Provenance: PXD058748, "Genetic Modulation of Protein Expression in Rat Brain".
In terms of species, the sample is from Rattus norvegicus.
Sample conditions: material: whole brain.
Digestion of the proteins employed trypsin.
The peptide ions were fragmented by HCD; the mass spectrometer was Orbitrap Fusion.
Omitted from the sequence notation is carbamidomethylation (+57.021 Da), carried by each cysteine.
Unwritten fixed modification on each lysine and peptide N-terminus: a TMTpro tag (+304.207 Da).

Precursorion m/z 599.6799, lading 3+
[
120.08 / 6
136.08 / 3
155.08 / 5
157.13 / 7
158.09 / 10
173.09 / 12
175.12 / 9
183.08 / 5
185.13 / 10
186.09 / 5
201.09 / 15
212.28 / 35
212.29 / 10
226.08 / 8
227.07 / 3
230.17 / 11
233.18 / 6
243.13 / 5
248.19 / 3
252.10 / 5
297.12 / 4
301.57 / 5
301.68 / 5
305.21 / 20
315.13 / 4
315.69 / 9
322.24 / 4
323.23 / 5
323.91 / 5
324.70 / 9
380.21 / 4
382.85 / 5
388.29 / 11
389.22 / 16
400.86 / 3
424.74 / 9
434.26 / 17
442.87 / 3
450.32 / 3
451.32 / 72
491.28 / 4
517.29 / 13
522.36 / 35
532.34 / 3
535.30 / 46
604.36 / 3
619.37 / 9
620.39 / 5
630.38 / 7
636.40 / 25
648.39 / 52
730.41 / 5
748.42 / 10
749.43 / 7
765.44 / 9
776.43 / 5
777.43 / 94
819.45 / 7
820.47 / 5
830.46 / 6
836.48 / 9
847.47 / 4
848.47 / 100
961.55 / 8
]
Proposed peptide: ETLEAIAENAK
Conf.: 0.99
Mods: only the fixed ones
Calculated mass: 1796.0177 Da
Mass error: +0.1 ppm
Explained intensity: 74%
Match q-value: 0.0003
Precursor neutral mass: 1796.018 Da
Order not fixed by the main ion series: none
Annotation:
[
120.08 / 6 ?
136.08 / 3 ?
155.08 / 5 ?
157.13 / 7 int(AI-CO)
158.09 / 10 int(NA-CO)
173.09 / 12 int(EA-CO)
175.12 / 9 ?
183.08 / 5 int(EA-H2O)
185.13 / 10 int(AI)
186.09 / 5 int(NA)
201.09 / 15 int(EA)
212.28 / 35 ?
212.29 / 10 ?
226.08 / 8 ?
227.07 / 3 ?
230.17 / 11 ?
233.18 / 6 ?
243.13 / 5 int(LE)
248.19 / 3 ?
252.10 / 5 ?
297.12 / 4 int(AEN-H2O)
301.57 / 5 ?
301.68 / 5 ?
305.21 / 20 tag ion
315.13 / 4 int(AEN)
315.69 / 9 ?
322.24 / 4 ?
323.23 / 5 ?
323.91 / 5 ?
324.70 / 9 ?
380.21 / 4 ?
382.85 / 5 ?
388.29 / 11 ?
389.22 / 16 ?
400.86 / 3 ?
424.74 / 9 ?
434.26 / 17 b1
442.87 / 3 ?
450.32 / 3 ?
451.32 / 72 y1
491.28 / 4 ?
517.29 / 13 b2-H2O
522.36 / 35 y2
532.34 / 3 ?
535.30 / 46 b2
604.36 / 3 ?
619.37 / 9 y3-NH3
620.39 / 5 a3
630.38 / 7 b3-H2O
636.40 / 25 y3
648.39 / 52 b3
730.41 / 5 ?
748.42 / 10 y4-NH3
749.43 / 7 a4
765.44 / 9 y4
776.43 / 5 ?
777.43 / 94 b4
819.45 / 7 y5-NH3
820.47 / 5 a5
830.46 / 6 b5-H2O
836.48 / 9 y5
847.47 / 4 ?
848.47 / 100 b5
961.55 / 8 b6
]